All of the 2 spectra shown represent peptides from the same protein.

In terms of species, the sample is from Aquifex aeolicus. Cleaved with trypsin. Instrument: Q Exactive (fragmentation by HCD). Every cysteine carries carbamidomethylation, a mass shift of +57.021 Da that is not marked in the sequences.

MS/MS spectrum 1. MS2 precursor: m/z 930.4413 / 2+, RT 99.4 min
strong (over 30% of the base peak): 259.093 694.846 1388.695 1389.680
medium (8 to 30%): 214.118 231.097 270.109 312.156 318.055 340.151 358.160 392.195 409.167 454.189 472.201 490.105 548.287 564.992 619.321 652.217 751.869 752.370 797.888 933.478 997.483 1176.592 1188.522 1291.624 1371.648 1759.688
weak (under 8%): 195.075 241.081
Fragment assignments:
y3: 392.195
y5: 548.287
y6: 619.321
y9: 933.478
y12: 1176.592
y13: 1291.624
y14: 1388.695
y14^2: 694.846
y15^2: 751.869
b2: 259.093
b3: 358.160
b4: 472.201
y14-17: 1371.648
b2-18: 241.081
b3-18: 340.151
b4-18: 454.189
a2: 231.097
int(VN): 214.118
int(PN[+0.9840]G): 270.109
y15^2 iso1: 752.370
Call: EEVNPN[+0.9840]GSVSNIAGVMNK (very high, 98%)

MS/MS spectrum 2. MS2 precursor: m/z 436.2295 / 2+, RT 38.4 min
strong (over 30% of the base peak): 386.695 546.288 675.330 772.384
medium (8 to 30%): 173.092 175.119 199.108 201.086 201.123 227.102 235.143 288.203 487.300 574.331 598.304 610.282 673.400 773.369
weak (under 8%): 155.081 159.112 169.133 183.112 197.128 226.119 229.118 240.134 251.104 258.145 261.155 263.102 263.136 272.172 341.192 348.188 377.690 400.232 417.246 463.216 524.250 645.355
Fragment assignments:
y1: 175.119
y2: 288.203
y3: 417.246
y4: 546.288
y5: 675.330
y6: 772.384
y6^2: 386.695
b2: 197.128
y6-18^2: 377.690
a2: 169.133
int(PE-28): 199.108
int(PE): 227.102
Call: VPEEELR (very high, 99%)

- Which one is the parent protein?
  Phosphoribosylformylglycinamidine synthase subunit PurQ (purQ, O67190).

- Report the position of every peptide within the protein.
  VPEEELR (149-155), EEVNPNGSVSNIAGVMNK (176-193).

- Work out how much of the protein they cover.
  Out of 227 residues, 25; that is 11%.